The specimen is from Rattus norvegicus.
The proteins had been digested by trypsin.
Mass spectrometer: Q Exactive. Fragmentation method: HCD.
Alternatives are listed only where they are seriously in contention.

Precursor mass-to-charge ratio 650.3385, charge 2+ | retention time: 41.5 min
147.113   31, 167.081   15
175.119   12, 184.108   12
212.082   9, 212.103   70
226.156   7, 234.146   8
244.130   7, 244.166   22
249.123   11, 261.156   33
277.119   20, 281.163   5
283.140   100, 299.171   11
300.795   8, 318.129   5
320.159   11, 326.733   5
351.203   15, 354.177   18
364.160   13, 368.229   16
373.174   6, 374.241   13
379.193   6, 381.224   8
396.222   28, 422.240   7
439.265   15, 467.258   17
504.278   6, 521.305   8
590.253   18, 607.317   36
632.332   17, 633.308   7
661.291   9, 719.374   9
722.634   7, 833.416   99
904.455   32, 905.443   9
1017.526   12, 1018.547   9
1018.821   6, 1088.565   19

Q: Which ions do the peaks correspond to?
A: 147.113 = y1 | 244.166 = y2 | 381.224 = y3 | 607.317 = y5 | 833.416 = y7 | 904.455 = y8 | 1017.526 = y9 | 1088.565 = y10 | 212.103 = b2 | 283.140 = b3 | 396.222 = b4 | 467.258 = b5 | 226.156 = y2-H2O | 379.193 = b4-NH3 | 184.108 = a2 | 368.229 = a4 | 439.265 = a5 | 299.171 = int. NAL | 364.160 = int. PEH | 590.253 = int. PEPEH

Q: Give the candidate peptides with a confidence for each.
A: PNALAPEPEHPK
Match probability: 0.99

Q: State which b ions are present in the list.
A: b2, b3, b4 and b5.

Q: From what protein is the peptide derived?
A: Adenylate kinase 2, mitochondrial (Ak2, A6ISG8), residues 3 to 14.

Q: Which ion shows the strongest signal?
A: At m/z 283.140: b3, corresponding to the first 3 residues (PNA), charge 1+.